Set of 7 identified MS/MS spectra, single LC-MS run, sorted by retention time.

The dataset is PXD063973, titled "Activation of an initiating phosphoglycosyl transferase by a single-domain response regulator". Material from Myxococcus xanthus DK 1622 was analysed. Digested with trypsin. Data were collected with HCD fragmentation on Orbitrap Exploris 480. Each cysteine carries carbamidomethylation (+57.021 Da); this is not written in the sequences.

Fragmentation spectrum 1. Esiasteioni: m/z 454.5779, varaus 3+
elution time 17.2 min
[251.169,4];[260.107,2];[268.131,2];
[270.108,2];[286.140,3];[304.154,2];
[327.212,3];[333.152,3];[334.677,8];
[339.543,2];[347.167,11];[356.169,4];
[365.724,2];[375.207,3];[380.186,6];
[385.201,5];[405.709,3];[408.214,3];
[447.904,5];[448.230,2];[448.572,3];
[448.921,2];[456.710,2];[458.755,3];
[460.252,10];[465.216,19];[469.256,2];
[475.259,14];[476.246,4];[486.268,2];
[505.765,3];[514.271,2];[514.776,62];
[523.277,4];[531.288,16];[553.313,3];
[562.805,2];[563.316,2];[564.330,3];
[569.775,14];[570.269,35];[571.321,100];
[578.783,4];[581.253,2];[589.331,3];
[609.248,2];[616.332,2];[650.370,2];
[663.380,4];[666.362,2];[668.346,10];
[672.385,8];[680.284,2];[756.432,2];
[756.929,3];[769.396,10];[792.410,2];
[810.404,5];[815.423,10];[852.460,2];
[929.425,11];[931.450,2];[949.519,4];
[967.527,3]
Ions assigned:
- 476.246: y4
- 589.331: y5 +L
- 815.423: y7 +PE
- 408.214: y7++
- 486.268: y8++ +R
- 514.776: y9++ +G
- 571.321: y10++ +L
- 505.765: y9-H2O++
- 562.805: y10-NH3++
- 448.572: prec-H2O+++
- 327.212: internal LGR
Candidates: {"GYLGRPELTAER": "99%"}
Formula: C59H96N18O19
Mass error: +1.4 ppm
Explained intensity: 41%
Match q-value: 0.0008
Residues whose order the peaks leave open: G1-Y2, P6-E7, T9-R12
Likely also present: GFQVCTHAIGDR, 3+, precursor 454.22. Ions: y3 347.167, y4 460.252, y5 531.288, y6 668.346, y7 769.396, y8 929.425

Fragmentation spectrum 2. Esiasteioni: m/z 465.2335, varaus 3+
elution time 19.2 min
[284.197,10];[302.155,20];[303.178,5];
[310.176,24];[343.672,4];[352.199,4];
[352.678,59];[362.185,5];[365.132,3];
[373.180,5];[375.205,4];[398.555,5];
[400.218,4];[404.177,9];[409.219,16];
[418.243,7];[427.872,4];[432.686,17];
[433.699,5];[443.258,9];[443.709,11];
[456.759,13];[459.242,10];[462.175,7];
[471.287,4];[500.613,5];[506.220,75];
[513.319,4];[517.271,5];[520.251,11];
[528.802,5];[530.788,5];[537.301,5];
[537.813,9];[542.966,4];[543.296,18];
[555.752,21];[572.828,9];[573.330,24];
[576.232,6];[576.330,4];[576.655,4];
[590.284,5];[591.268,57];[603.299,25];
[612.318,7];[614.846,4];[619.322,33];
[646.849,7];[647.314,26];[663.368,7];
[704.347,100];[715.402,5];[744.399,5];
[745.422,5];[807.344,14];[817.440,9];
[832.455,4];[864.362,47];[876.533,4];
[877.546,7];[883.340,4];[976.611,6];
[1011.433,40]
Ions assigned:
- 418.243: y3 +RDK
- 590.284: y5 +GD
- 647.314: y6 +G
- 807.344: y7 +C
- 404.177: y7++
- 864.362: y8 +G
- 432.686: y8++
- 1011.433: y9 +F
- 506.220: y9++
- 555.752: y10++ +V
- 591.268: y11++ +A
- 284.197: b3 +VIA
- 375.205: internal AVFG
Candidates: {"VIAVFGCGGDRDK": "99%"}
Formula: C59H96N18O19S
Mass error: -2.4 ppm
Explained intensity: 37%
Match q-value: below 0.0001
Protein match: UDP-N-acetylmuramoyl-L-alanyl-D-glutamate--2,6-diaminopimelate ligase (murE, Q1D0S5)
Position in protein: 376-388
Residues whose order the peaks leave open: V1-I2, G9-D10, R11-K13

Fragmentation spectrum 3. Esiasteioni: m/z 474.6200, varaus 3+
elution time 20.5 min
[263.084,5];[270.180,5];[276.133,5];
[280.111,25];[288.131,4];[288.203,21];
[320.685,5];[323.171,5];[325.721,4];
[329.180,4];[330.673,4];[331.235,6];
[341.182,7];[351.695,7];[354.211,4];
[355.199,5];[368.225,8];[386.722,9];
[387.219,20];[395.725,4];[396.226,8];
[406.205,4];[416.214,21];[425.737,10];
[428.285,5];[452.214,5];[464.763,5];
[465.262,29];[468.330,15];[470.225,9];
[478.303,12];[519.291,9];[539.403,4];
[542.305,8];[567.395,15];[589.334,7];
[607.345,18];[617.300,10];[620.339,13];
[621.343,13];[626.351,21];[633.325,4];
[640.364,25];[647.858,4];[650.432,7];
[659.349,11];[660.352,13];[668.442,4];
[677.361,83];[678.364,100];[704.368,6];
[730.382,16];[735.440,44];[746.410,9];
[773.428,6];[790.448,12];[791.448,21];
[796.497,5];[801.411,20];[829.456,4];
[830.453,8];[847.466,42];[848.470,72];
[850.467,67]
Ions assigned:
- 416.214: y4
- 626.351: y6 +PL
- 468.330: b4
- 567.395: b5 +V
- 668.442: b6 +T
- 796.497: b7 +Q
- 650.432: b6-H2O
- 325.721: b6-H2O++
- 539.403: a5
Candidates: {"RLVVVTQPLPDGK": "90%"}
Formula: C64H112N18O18
Mass error: -1.4 ppm
Explained intensity: 10%
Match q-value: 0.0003
Protein match: Lipoprotein (MXAN_6521, Q1CY79)
Position in protein: 39-51
Residues whose order the peaks leave open: R1-V4, P8-L9, P10-K13
Likely also present: VGIGTFQPK, 2+, precursor 473.77. Ions: b3 270.180, y4 519.291, y5 620.339, y6 677.361, y7 790.448, y8 847.466

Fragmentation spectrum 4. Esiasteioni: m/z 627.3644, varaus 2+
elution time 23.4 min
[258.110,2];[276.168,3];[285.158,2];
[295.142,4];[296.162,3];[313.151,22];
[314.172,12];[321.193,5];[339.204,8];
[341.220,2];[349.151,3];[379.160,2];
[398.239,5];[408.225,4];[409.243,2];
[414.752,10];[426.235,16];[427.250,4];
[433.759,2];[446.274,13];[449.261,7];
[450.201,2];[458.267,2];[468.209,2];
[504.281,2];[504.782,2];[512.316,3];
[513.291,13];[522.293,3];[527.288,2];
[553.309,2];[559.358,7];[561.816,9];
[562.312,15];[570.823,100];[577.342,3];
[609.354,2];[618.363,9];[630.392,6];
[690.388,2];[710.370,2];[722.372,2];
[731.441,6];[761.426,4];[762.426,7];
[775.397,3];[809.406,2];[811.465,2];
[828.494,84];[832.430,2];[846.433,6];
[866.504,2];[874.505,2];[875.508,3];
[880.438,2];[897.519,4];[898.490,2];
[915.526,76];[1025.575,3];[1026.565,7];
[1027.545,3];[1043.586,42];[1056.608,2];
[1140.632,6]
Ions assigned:
- 276.168: y2 +TR
- 446.274: y4 +GL
- 559.358: y5 +L
- 630.392: y6 +A
- 731.441: y7 +T
- 828.494: y8 +P
- 414.752: y8++
- 915.526: y9 +S
- 458.267: y9++
- 1043.586: y10 +Q
- 522.293: y10++
- 1140.632: y11 +P
- 570.823: y11++
- 339.204: b3 +LPQ
- 426.235: b4 +S
- 811.465: y8-NH3
- 897.519: y9-H2O
- 449.261: y9-H2O++
- 1025.575: y10-H2O
- 1026.565: y10-NH3
- 513.291: y10-H2O++
- 561.816: y11-H2O++
- 562.312: y11-NH3++
- 321.193: b3-H2O
- 408.225: b4-H2O
- 398.239: a4
- 618.363: prec-H2O++
- 295.142: internal PQS-H2O
- 313.151: internal PQS
Candidates: {"LPQSPTALGLTR": "99%"}
Formula: C55H96N16O17
Mass error: +0.2 ppm
Explained intensity: 83%
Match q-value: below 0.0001
Protein match: Terpene synthase (MXAN_6247, Q1CYZ7)
Position in protein: 362-373
Residues whose order the peaks leave open: G9-L10, T11-R12

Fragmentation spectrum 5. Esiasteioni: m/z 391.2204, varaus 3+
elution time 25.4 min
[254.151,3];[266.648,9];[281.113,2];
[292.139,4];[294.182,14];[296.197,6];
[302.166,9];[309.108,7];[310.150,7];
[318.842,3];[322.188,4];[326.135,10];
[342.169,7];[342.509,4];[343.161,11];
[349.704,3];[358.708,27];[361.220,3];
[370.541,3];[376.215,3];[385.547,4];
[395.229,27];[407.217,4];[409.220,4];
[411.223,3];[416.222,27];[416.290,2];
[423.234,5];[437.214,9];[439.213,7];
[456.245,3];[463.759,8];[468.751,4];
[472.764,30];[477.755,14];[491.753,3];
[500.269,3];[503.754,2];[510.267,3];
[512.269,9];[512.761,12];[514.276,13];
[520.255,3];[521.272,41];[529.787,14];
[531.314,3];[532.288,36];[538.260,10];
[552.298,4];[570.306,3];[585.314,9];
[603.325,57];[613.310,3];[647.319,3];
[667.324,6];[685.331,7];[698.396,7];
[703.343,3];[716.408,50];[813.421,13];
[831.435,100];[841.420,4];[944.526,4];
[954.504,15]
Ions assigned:
- 294.182: y2 +FK
- 395.229: y3 +T
- 532.288: y4 +H
- 266.648: y4++
- 603.325: y5 +A
- 302.166: y5++
- 716.408: y6 +L
- 358.708: y6++
- 831.435: y7 +D
- 416.222: y7++
- 944.526: y8 +L
- 472.764: y8++
- 529.787: y9++ +N
- 456.245: b4
- 514.276: y4-H2O
- 585.314: y5-H2O
- 698.396: y6-H2O
- 349.704: y6-H2O++
- 813.421: y7-H2O
- 407.217: y7-H2O++
- 463.759: y8-H2O++
- 521.272: y9-NH3++
- 552.298: b5-NH3
- 385.547: prec-NH3+++
- 292.139: internal AHT-H2O
- 310.150: internal AHT
- 322.188: internal LAH
- 343.161: internal NLD
- 423.234: internal LAHT
- 437.214: internal DLAH
Candidates: {"LNLDLAHTFK": "99%"}
Formula: C54H86N14O15
Mass error: -0.3 ppm
Explained intensity: 76%
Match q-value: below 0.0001
Protein match: Peptidase, S8A (Subtilisin) subfamily (MXAN_0653, Q1DEK2)
Position in protein: 208-217
Residues whose order the peaks leave open: F9-K10

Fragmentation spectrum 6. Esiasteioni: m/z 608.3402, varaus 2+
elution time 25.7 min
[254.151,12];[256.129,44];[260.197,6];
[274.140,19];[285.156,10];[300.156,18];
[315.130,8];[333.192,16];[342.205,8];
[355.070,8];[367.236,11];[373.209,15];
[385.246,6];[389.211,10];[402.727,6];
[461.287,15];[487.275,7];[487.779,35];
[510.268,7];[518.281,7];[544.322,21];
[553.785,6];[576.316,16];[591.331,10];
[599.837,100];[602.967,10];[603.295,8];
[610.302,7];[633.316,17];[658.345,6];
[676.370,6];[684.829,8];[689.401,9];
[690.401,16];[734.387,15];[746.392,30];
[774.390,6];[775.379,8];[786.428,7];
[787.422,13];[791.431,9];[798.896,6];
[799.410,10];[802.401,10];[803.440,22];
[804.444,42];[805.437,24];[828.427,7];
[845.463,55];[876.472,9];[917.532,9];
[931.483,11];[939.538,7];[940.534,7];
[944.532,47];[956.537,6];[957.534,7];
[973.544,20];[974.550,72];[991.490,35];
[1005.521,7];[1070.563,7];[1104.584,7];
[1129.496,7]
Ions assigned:
- 333.192: y2 +WK
- 461.287: y3 +K
- 576.316: y4 +D
- 689.401: y5 +L
- 803.440: y6 +N
- 973.544: y8 +GL
- 487.275: y8++
- 300.156: b3 +ELG
- 285.156: internal GLN
Candidates: {"ELGLNLDKWK": "99%"}
Formula: C56H90N14O16
Mass error: -0.1 ppm
Explained intensity: 13%
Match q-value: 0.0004
Protein match: DSBA-like thioredoxin domain protein (MXAN_3206, Q1D7G6)
Position in protein: 55-64
Residues whose order the peaks leave open: E1-L2, W9-K10

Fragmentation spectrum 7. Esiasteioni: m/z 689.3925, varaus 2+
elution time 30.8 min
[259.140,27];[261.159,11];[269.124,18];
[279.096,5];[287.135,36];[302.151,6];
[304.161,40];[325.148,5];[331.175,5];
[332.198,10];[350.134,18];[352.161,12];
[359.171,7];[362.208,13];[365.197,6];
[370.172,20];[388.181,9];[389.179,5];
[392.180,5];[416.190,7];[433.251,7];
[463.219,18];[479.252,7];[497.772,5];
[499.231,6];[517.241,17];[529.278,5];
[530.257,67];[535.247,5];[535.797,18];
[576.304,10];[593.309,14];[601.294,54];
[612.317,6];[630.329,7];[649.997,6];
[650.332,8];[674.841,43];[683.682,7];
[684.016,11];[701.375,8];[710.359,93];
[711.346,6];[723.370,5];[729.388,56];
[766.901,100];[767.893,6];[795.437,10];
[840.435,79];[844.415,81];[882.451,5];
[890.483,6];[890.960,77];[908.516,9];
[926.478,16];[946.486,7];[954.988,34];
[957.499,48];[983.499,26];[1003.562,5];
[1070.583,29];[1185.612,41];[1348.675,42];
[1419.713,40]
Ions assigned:
- 795.437: y7
- 908.516: y8 +I
- 1003.562: b10
- 259.140: y2-NH3
Candidates: {"VGEALISLGYVTR": "90%"}
Formula: C62H104N16O19
Mass error: +3.0 ppm
Explained intensity: 4%
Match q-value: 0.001
Protein match: Response regulator/adenylate cyclase (MXAN_7396, Q1CVS0)
Position in protein: 48-60
Residues whose order the peaks leave open: V1-L5, S7-Y10, V11-R13
Likely also present: TGGATFLAYDLIDKAPEER, 3+, precursor 689.68. Ions: b4 287.135, y2 304.161, b5 388.181, y4 530.257, b6 535.247, y5 601.294, y6 729.388, y7 844.415, y8 957.499, y9 1070.583, y10 1185.612, y11 1348.675, y12 1419.713